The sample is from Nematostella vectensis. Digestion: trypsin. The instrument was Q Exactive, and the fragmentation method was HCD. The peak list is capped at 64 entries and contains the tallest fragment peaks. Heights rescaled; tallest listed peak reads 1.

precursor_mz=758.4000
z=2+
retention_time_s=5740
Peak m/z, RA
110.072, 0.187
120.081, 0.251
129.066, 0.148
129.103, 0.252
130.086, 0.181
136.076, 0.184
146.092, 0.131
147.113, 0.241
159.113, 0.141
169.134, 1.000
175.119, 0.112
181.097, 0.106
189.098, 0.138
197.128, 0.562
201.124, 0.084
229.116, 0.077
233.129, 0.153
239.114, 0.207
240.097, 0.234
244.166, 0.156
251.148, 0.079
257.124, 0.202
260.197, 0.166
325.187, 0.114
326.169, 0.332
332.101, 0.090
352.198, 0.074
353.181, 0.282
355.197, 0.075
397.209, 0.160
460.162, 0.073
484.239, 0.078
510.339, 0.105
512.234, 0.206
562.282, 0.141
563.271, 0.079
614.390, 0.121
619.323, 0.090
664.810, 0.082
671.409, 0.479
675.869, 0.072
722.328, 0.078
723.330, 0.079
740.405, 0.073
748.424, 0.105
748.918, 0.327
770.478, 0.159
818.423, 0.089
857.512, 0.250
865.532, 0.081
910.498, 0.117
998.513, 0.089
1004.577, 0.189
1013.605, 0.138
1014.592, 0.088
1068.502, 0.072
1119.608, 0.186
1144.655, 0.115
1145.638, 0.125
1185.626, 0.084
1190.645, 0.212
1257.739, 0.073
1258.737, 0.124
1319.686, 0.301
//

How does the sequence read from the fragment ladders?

Precursor at m/z 758.4000 and 2+, hence neutral mass 1514.785 Da.

y series | from C-terminus | start H2O + H+ (19.018):
y1 147.113: +128.095 = K
y2 260.197: +113.084 = L/I
y(n) 614.390: +354.193 = residues left unassigned
y(n) 671.409: +57.019 = G
y(n) 770.478: +99.069 = V
y(n) 857.512: +87.034 = S
y(n) 1004.577: +147.065 = F
y(n) 1119.608: +115.031 = D
y(n) 1190.645: +71.037 = A
y(n) 1319.686: +129.041 = E
Gap from the last y ion to MH+: 196.11 = a gap that fits P + V (order open)

Stepping through the b ions from the N-terminus, beginning from a proton (1.007):
b2 197.128: +196.121 = a gap that fits P + V (order open)
b3 326.169: +129.041 = E
b4 397.209: +71.040 = A
b5 512.234: +115.025 = D

Together the steps give [196.121 Da]EADFSVG[354.193 Da]LK, with each open stretch written as its mass. L is written for L/I.

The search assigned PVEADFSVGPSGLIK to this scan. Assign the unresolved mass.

196.121: PV, 196.121 by calculation
354.193: PSGL, 354.190 by calculation
Its calculated mass is 1514.798 Da, and the precursor gives 1514.785.

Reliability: strong
Ions assigned: {"imm(F)": 120.081, "y1-H2O": 129.103, "y1-NH3": 130.086, "y1": 147.113, "a2": 169.134, "b2": 197.128, "y2": 260.197, "b3": 326.169, "internal PSGL": 355.197, "b4": 397.209, "a5": 484.239, "b5": 512.234, "y6": 614.390, "y7": 671.409, "y8": 770.478, "y9": 857.512, "y10": 1004.577, "b11-H2O": 1068.502, "y11": 1119.608, "y12": 1190.645, "y13": 1319.686}